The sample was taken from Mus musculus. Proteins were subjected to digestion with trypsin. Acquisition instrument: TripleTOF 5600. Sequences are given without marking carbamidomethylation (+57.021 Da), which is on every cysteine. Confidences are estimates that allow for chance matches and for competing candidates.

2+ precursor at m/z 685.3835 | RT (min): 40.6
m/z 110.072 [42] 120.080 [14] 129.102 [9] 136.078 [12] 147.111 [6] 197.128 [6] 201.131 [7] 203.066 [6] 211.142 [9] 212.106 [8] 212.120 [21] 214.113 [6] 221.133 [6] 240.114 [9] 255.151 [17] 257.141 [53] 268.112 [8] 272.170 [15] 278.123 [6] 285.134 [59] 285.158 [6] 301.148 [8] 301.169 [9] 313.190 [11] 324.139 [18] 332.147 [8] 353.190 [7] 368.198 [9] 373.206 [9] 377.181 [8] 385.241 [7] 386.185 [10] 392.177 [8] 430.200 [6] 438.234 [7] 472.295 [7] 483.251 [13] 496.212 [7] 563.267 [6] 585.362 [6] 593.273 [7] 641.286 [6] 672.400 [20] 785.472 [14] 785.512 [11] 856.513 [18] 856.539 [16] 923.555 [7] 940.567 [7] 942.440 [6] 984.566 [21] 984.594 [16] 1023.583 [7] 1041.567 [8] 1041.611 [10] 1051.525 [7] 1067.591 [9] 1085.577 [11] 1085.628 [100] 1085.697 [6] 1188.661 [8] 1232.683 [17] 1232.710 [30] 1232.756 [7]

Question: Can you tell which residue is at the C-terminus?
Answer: Arginine, symbol R.

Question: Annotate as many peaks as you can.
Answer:
- y2, 272.170
- y4, 472.295
- y5, 585.362
- y6, 672.400
- y8, 856.513
- y9, 984.594
- y10, 1085.628
- y11, 1232.710
- b2, 285.134
- b3, 386.185
- a2, 257.141
- internal-TQA, 301.148
- internal-FTQ, 377.181
- internal-ALSI, 385.241
- imm(H), 110.072
- imm(F), 120.080

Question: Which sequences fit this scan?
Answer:
* HFTQALSIVTPR - secure, 99%

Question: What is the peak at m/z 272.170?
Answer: m/z: 272.170 | Ion: y2 | Description: the last 2 residues (PR), charge 1+